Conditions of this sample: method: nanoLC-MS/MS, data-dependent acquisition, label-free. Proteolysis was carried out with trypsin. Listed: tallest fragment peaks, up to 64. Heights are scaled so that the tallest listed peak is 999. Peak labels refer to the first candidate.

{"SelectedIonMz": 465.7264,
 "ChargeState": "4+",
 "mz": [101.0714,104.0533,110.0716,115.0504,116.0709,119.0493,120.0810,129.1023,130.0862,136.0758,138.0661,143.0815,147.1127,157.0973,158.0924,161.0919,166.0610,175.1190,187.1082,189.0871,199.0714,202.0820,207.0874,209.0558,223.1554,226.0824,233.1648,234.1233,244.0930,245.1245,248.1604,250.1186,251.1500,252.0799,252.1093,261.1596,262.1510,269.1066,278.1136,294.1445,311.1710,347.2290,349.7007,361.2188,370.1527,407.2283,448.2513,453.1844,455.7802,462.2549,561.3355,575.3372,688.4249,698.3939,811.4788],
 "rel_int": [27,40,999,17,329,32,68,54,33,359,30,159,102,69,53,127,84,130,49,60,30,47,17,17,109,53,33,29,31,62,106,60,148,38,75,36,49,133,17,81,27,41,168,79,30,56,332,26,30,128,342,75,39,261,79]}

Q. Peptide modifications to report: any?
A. Modifications to report: none.

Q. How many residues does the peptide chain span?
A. It contains 16 residues.

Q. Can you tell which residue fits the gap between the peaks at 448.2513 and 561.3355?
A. Gap of 113.0842 observed, consistent with residue mass 113.0841 for leucine or isoleucine (L/I).

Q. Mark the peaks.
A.
110.0716  immonium H
136.0758  immonium Y
561.3355  y5+
448.2513  y4+
698.3939  y6+
349.7007  y6++
251.1500  int LH
269.1066  int MH
175.1190  y1+
161.0919  a2+
223.1554  int LH-CO
361.2188  y3+
811.4788  y7+
252.1093  int HN
245.1245  y2-NH3+
250.1186  int NY-CO
189.0871  b2+
158.0924  y1-NH3+
262.1510  y2+
187.1082  int SV
202.0820  int NS
104.0533  immonium M
370.1527  int TMH
453.1844  int HNSN
278.1136  int NY

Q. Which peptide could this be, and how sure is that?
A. STMHNSNNYLHLSVSR
Est. probability: 0.99

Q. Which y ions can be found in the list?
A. y1, y2, y3, y4, y5, y6 and y7.

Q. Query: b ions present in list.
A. b2.

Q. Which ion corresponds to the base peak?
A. m/z 110.0716 corresponds to immonium H, i.e. the immonium ion of histidine.